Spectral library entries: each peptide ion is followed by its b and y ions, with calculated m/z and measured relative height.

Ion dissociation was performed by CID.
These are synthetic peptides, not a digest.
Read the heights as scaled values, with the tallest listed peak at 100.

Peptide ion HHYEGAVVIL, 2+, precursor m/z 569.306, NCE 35
(245.186,11.93) [y2]
(275.125,0.53) [b2]
(312.630,0.32) [b5²⁺]
(344.254,2.77) [y3]
(348.148,0.07) [b6²⁺]
(397.683,8.06) [b7²⁺]
(438.188,3.98) [b3]
(443.323,1.43) [y4]
(447.217,80.22) [b8²⁺]
(503.759,100.00) [b9²⁺]
(514.360,0.20) [y5]
(624.253,0.22) [b5]
(695.290,2.30) [b6]
(700.424,0.36) [y7]
(794.358,12.42) [b7]
(863.487,0.42) [y8]
(893.426,43.36) [b8]
(1000.546,0.02) [y9]
(1006.510,1.93) [b9]

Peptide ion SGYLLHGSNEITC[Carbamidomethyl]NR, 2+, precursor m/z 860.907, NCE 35
(289.162,0.34) [y2]
(308.124,10.17) [b3]
(408.206,0.69) [b8²⁺]
(421.208,8.68) [b4]
(449.193,3.03) [y3]
(453.709,0.48) [y7²⁺]
(465.227,1.08) [b9²⁺]
(525.735,0.57) [y9²⁺]
(534.292,6.35) [b5]
(550.240,16.31) [y4]
(586.291,1.32) [b11²⁺]
(594.265,29.25) [y10²⁺]
(636.815,0.90) [b12²⁺]
(650.807,11.72) [y11²⁺]
(663.324,11.57) [y5]
(671.351,30.30) [b6]
(707.349,6.30) [y12²⁺]
(728.373,7.11) [b7]
(788.880,6.74) [y13²⁺]
(792.367,7.30) [y6]
(815.405,7.90) [b8]
(817.391,1.69) [y14²⁺]
(906.410,5.87) [y7]
(929.448,3.98) [b9]
(993.442,17.03) [y8]
(1050.463,100.00) [y9]
(1058.490,8.76) [b10]
(1171.574,14.59) [b11]
(1187.522,65.04) [y10]
(1272.622,3.09) [b12]
(1300.606,16.21) [y11]
(1413.690,1.12) [y12]
(1432.653,1.95) [b13]
(1546.695,1.44) [b14]

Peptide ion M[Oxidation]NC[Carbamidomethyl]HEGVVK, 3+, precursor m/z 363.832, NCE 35
(123.594,1.11) [y2²⁺]
(147.113,20.12) [y1]
(173.128,2.66) [y3²⁺]
(246.181,27.64) [y2]
(262.086,17.19) [b2]
(266.160,15.43) [y5²⁺]
(280.091,21.96) [b4²⁺]
(334.690,30.35) [y6²⁺]
(344.613,13.70) [b5²⁺]
(345.250,47.24) [y3]
(373.123,10.57) [b6²⁺]
(402.271,36.91) [y4]
(414.705,100.00) [y7²⁺]
(422.116,8.23) [b3]
(422.657,22.66) [b7²⁺]
(471.727,86.28) [y8²⁺]
(472.192,86.28) [b8²⁺]
(531.314,21.19) [y5]
(559.175,5.03) [b4]
(688.218,0.45) [b5]
(745.239,2.91) [b6]
(828.403,0.16) [y7]
(844.308,4.24) [b7]

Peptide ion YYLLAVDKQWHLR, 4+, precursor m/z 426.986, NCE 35
(142.425,0.29) [y3³⁺]
(175.119,5.36) [y1]
(204.452,0.91) [y4³⁺]
(213.135,1.01) [y3²⁺]
(247.138,0.41) [y5³⁺]
(288.203,4.92) [y2]
(289.836,7.28) [y6³⁺]
(306.174,1.80) [y4²⁺]
(327.134,35.18) [b2]
(328.179,11.29) [y7³⁺]
(361.202,12.85) [y8³⁺]
(370.204,3.12) [y5²⁺]
(384.881,21.55) [y9³⁺]
(422.575,0.07) [y10³⁺]
(434.251,9.17) [y6²⁺]
(440.218,3.67) [b3]
(473.247,4.03) [b11³⁺]
(491.764,30.98) [y7²⁺]
(541.299,30.98) [y8²⁺]
(553.302,4.00) [b4]
(576.817,100.00) [y9²⁺]
(611.341,5.65) [y4]
(624.339,5.90) [b5]
(633.359,68.12) [y10²⁺]
(689.901,2.54) [y11²⁺]
(709.367,0.27) [b11²⁺]
(723.408,1.00) [b6]
(739.400,2.68) [y5]
(771.433,0.05) [y12²⁺]
(838.435,0.55) [b7]
(867.495,0.45) [y6]
(982.522,0.22) [y7]
(1094.588,0.07) [b9]